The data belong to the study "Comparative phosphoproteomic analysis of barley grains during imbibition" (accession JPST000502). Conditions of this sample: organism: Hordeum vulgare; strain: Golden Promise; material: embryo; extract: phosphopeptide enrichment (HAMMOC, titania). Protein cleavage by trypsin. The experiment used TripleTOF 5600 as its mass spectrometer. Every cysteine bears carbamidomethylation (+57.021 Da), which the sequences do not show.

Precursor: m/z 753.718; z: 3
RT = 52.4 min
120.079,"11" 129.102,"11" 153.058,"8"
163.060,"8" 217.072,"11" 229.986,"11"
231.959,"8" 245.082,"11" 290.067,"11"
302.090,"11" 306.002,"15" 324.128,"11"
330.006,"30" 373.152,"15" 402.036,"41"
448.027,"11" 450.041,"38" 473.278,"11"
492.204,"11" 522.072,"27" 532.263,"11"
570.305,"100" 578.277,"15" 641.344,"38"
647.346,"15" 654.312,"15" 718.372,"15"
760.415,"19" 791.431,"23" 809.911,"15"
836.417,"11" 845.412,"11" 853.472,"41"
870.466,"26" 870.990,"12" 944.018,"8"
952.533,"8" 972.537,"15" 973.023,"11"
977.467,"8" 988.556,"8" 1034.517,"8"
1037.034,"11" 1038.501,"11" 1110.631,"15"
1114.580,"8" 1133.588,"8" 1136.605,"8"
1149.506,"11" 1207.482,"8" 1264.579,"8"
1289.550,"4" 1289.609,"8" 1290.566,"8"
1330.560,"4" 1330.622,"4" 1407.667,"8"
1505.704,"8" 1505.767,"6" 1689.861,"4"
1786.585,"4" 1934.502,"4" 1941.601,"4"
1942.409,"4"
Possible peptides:
1) ADEGFSATVRN[Deamidated]GTVVLAPSNPR 80%
2) anything else 20%
Identified fragments:
immonium F 120.079
y5 570.305
y6 641.344
y15++ 791.431
b16++ 809.911
b17-H2O++ 836.417
b17++ 845.412
y8 853.472
y17++ 870.466
y18++ 944.018
y19++ 972.537
b21-NH3++ 1034.517
y20++ 1037.034
y11 1110.631
b11 1149.506
b13-H2O 1289.550
b13-NH3 1290.566
b15 1505.704
b17 1689.861